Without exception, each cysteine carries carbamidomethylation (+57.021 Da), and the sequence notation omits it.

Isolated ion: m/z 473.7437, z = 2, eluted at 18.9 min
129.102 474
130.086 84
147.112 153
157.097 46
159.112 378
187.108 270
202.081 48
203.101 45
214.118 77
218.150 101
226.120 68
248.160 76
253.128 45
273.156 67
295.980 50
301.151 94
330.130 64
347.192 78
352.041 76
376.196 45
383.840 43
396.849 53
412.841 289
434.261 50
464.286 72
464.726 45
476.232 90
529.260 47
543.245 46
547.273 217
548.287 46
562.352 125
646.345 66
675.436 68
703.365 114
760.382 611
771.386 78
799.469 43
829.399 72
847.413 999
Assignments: 147.112 y_1; 218.150 y_2; 347.192 y_3; 476.232 y_4; 547.273 y_5; 646.345 y_6; 703.365 y_7; 760.382 y_8; 847.413 y_9; 187.108 b_2; 301.151 b_4; 129.102 y_1-H2O; 130.086 y_1-NH3; 529.260 y_5-H2O; 829.399 y_9-H2O; 226.120 b_3-H2O; 159.112 a_2; 273.156 a_4; 157.097 internal GV; 202.081 internal SGG; 214.118 internal GGV; 330.130 internal AEE
Proposed sequence: VSGGVAEEAK
Est. probability: 0.99
Modifications: none; Mass error: -4.1 ppm; Intensity explained: 77%; Cleavages seen: 9 of 9; Protein's organism: Homo sapiens; Observed mass: 945.473 Da

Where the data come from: Sample source (organism): Homo sapiens. Fragmented using HCD.